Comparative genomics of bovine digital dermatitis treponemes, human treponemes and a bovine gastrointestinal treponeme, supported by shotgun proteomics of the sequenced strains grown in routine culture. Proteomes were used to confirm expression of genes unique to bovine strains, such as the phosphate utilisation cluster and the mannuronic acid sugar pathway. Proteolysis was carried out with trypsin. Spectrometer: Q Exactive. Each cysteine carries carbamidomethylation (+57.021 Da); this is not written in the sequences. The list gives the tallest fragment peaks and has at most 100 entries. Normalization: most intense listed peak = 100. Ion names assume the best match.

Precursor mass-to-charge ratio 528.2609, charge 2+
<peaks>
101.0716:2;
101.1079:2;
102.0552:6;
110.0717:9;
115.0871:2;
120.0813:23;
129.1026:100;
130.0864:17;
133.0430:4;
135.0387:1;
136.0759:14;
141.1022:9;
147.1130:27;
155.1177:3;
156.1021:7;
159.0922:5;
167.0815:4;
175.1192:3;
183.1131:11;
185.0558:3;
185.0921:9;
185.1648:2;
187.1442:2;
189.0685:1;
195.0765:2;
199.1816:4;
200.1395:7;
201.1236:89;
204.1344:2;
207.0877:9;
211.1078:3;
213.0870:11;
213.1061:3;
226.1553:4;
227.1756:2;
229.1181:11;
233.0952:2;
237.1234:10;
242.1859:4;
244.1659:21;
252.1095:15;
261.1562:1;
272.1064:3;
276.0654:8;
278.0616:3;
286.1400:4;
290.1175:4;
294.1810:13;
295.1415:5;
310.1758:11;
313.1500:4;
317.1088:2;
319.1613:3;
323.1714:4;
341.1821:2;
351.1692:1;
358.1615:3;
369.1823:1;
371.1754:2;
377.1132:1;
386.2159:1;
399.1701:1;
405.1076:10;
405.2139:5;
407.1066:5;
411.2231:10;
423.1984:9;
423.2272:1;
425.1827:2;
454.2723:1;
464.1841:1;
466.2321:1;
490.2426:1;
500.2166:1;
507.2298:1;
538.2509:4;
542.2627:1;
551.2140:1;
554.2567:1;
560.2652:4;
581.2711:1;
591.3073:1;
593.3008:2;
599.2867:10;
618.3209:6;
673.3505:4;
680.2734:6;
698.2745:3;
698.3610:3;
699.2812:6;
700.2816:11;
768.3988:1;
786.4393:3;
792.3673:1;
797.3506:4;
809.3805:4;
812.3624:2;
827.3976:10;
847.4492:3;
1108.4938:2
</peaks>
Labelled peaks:
101.11  immonium K
102.06  immonium E
129.10  y1-H2O
130.09  y1-NH3
136.08  immonium Y
147.11  y1
201.12  a2
211.11  b2-H2O
229.12  b2
272.11  internal-GMT-H2O
286.14  internal-EVG
290.12  internal-GMT
310.18  y2
358.16  b3
411.22  y3
542.26  y4
581.27  y5-H2O
599.29  y5
698.36  y6
809.38  y7-H2O
827.40  y7
Candidate: DIEVGMTYK (very high)
PTMs: none
Chemical formula: C46H74N10O16S
Calculated mass: 1054.5005 Da
Precursor error: +6.4 ppm
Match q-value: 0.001
Order not fixed by the main ion series: D1-I2